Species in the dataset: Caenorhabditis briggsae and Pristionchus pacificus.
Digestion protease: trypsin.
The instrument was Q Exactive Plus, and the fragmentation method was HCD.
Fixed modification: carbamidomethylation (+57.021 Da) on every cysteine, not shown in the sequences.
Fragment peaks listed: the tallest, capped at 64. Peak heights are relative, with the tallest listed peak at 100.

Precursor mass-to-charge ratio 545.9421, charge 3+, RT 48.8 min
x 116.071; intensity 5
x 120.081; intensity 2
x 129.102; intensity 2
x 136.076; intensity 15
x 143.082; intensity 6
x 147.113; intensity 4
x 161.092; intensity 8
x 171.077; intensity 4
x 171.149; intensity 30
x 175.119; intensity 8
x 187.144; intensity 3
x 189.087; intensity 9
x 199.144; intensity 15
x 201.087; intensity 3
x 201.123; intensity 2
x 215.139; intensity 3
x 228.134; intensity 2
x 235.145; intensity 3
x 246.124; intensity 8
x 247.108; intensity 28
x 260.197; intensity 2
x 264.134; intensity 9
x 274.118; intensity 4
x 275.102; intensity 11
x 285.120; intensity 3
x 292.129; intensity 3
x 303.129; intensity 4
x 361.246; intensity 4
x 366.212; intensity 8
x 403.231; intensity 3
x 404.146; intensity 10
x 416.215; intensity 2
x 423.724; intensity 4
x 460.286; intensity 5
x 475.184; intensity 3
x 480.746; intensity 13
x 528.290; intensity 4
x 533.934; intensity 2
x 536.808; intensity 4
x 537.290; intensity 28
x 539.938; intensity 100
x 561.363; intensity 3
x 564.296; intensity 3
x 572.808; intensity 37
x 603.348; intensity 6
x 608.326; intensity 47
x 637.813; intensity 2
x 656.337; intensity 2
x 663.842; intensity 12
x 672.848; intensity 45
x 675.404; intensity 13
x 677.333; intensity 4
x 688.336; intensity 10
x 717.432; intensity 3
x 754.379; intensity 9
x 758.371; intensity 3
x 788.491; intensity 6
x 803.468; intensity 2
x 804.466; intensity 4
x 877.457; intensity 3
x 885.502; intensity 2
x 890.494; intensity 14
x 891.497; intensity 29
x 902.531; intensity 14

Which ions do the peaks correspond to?
175.119: y1 +R | 460.286: y4 +ATL | 366.212: y6²⁺ +RD | 423.724: y7²⁺ +D | 480.746: y8²⁺ +N | 537.290: y9²⁺ +L | 572.808: y10²⁺ +A | 608.326: y11²⁺ +A | 672.848: y12²⁺ +E | 754.379: y13²⁺ +Y | 292.129: b2 +QY | 564.296: y10-NH3²⁺ | 663.842: y12-H2O²⁺ | 274.118: b2-H2O | 275.102: b2-NH3 | 404.146: b3-NH3 | 475.184: b4-NH3 | 264.134: a2 | 539.938: prec-H2O³⁺ | 143.082: internal-AA | 187.144: internal-TL-CO | 201.087: internal-EA | 215.139: internal-TL | 228.134: internal-LN | 136.076: imm Y

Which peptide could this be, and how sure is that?
#1 QYEAALNDRDATLR | very strong, 99%
Probably mixed in: VVSSISIGQAK (2+, m/z 544.82): 147.113: y1 | 199.144: b2 | 403.231: y4 | 603.348: y6 | 803.468: y8 | 890.494: y9